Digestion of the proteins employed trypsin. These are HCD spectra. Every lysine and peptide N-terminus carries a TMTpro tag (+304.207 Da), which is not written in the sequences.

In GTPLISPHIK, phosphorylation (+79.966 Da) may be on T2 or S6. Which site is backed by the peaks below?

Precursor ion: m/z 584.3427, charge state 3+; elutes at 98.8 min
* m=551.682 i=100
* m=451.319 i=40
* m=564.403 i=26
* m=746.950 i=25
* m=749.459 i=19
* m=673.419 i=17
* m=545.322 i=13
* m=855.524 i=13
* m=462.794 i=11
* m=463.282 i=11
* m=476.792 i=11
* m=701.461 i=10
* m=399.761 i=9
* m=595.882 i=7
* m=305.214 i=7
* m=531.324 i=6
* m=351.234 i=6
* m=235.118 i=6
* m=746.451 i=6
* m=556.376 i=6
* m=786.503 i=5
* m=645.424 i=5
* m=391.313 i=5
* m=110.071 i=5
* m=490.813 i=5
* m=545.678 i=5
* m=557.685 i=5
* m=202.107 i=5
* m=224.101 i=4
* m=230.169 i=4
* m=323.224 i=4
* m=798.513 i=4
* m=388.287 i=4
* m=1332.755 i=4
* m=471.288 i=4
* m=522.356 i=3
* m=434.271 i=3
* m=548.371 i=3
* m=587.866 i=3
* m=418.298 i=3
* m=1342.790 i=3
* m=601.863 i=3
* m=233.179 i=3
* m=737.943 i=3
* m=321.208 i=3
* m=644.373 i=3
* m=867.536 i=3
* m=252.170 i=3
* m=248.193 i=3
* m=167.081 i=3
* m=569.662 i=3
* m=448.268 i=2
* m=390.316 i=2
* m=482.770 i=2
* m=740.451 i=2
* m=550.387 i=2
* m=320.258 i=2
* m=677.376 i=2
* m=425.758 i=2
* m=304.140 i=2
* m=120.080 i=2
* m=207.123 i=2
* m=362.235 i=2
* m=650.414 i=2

With the modification at S6, the peptide reads GTPLIS[+79.9663]PHIK. There is a fit between b2 at 463.282, b4 at 673.419 and b5 at 786.503 and S6, and none between b2 at 463.282, b4 at 673.419 and b5 at 786.503 and T2.

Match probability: 0.99
Assignments:
imm. H 110.07
internal PH-CO 207.12
internal PH 235.12
intact tag 305.21
y3++ 351.23
b1 362.24
y4++ 399.76
y5-H3PO4++ 434.27
y1 451.32
b2 463.28
y6-H3PO4++ 490.81
b8-H3PO4++ 545.32
p-H3PO4+++ 551.68
y2 564.40
y8-H3PO4++ 595.88
b9-H3PO4++ 601.86
a4 645.42
b4 673.42
y3 701.46
b5 786.50
y4 798.51
b6-H3PO4 855.52
y5-H3PO4 867.54